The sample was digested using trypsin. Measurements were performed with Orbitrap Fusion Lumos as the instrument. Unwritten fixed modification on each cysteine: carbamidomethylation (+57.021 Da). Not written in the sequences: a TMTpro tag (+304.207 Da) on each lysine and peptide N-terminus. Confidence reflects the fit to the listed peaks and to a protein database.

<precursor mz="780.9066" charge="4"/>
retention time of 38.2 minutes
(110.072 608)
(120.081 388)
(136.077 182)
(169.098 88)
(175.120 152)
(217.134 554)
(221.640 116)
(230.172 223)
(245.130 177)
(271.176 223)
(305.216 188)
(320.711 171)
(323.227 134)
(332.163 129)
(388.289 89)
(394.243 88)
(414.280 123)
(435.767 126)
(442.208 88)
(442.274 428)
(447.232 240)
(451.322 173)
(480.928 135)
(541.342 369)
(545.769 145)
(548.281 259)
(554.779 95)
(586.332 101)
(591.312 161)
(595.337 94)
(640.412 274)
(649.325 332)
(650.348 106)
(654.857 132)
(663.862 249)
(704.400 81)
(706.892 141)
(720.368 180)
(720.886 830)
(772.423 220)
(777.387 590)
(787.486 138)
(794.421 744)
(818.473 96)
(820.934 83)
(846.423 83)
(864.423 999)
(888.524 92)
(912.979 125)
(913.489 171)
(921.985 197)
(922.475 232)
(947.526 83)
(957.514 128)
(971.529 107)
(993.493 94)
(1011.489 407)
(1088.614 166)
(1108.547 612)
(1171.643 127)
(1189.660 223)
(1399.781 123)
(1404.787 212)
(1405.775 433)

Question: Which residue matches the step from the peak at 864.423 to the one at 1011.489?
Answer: A difference of 147.066 is observed; it matches phenylalanine (F), residue mass 147.068.

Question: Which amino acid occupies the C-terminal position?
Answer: R = arginine.

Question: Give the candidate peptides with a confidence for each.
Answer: HVVFTAETHNFPTGVAPFSGATTGTGGR
Certainty: confident

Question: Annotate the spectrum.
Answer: 110.07: H immonium; 120.08: F immonium; 169.10: int. AP; 175.12: y1; 217.13: int. FP-CO; 221.64: b1 2+; 245.13: int. FP; 271.18: b2 2+; 305.22: intact tag; 320.71: b3 2+; 332.16: int. PFS; 394.24: b4 2+; 414.28: a1; 435.77: b5-H2O 2+; 442.27: b1; 447.23: y5; 480.93: b10 3+; 541.34: b2; 545.77: y12-H2O 2+; 548.28: y6; 554.78: y12 2+; 586.33: b8-H2O 2+; 595.34: b8 2+; 640.41: b3; 649.33: y7; 654.86: b9-H2O 2+; 663.86: b9 2+; 720.37: y8; 720.89: b10 2+; 777.39: y9; 787.49: b4; 794.42: b11 2+; 846.42: y10-H2O; 864.42: y10; 888.52: b5; 912.98: b14-H2O 2+; 921.99: b14 2+; 971.53: b15 2+; 993.49: y11-H2O; 1011.49: y11; 1088.61: b7; 1108.55: y12; 1171.64: b8-H2O; 1189.66: b8

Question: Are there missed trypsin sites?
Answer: The peptide contains none.

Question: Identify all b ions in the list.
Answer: b1, b2, b3, b4, b5, b7, b8, b9, b10, b11, b14 and b15.

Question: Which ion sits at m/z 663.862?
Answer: m/z 663.862 is b9 2+: the first 9 residues (HVVFTAETH), charge 2+.

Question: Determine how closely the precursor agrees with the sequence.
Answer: Expected m/z 780.9010; deviation +7.2 ppm.